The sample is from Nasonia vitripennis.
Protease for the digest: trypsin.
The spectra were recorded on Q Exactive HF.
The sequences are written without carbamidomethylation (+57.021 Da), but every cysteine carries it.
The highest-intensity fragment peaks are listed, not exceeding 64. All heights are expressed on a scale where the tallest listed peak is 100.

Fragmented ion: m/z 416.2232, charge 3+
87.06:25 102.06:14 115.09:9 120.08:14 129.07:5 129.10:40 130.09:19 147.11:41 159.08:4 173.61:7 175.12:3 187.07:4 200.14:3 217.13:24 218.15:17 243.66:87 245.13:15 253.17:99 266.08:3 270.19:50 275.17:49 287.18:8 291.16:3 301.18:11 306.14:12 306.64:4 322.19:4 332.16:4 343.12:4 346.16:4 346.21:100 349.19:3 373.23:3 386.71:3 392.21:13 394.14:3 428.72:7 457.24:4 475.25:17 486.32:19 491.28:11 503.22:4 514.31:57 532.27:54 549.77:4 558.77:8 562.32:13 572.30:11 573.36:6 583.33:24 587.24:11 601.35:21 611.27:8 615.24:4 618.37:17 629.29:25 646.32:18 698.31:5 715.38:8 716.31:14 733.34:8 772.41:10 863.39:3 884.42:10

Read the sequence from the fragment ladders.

Neutral precursor mass: 1245.648 Da, from m/z 416.2232 at charge 3+.

y series from the C-terminal end, starting value H2O + H+ (19.018):
y1 147.11: +128.09 = K
y2 218.15: +71.04 = A
y3 275.17: +57.02 = G
y4 346.21: +71.04 = A
y5 475.25: +129.04 = E
y6 532.27: +57.02 = G
y7 646.32: +114.05 = N
y8 733.34: +87.02 = S
Subtracting the last y ion from MH+: 513.32 = an unresolved gap

Take a proton (1.007) as the start and read the b series from the N-terminus:
b2 270.19: +269.18 = possibly L/I + R
b4 514.31: +244.12 = possibly F + P, or L/I + M
b5 601.35: +87.04 = S
b7 772.41: +171.06 = possibly G + N

Partial sequence: [269.18 Da][244.12 Da]SNGEAGAK.

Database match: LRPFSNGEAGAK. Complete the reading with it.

LR accounts for the 269.18 gap (calc. 269.185).
PF accounts for the 244.12 gap (calc. 244.121).
Its calculated mass is 1245.647 Da, and the precursor gives 1245.648.

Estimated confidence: 0.99
Peak assignments:
  87.06 N immonium
  102.06 E immonium
  120.08 F immonium
  129.07 AG internal
  129.10 y1-H2O
  130.09 y1-NH3
  147.11 y1
  159.08 GE-CO internal
  173.61 y4^2
  175.12 b3-H2O^2
  187.07 GE internal
  200.14 y2-H2O
  217.13 PF-CO internal
  218.15 y2
  245.13 PF internal
  253.17 b2-NH3
  270.19 b2
  275.17 y3
  301.18 b5^2
  332.16 PFS internal
  346.21 y4
  349.19 b6-H2O^2
  386.71 b7^2
  457.24 y5-H2O
  475.25 y5
  486.32 a4
  503.22 PFSNG internal
  514.31 b4
  532.27 y6
  558.77 y11-NH3^2
  583.33 b5-H2O
  601.35 b5
  629.29 y7-NH3
  646.32 y7
  733.34 y8
  772.41 b7
  863.39 y9-NH3
  884.42 b8-NH3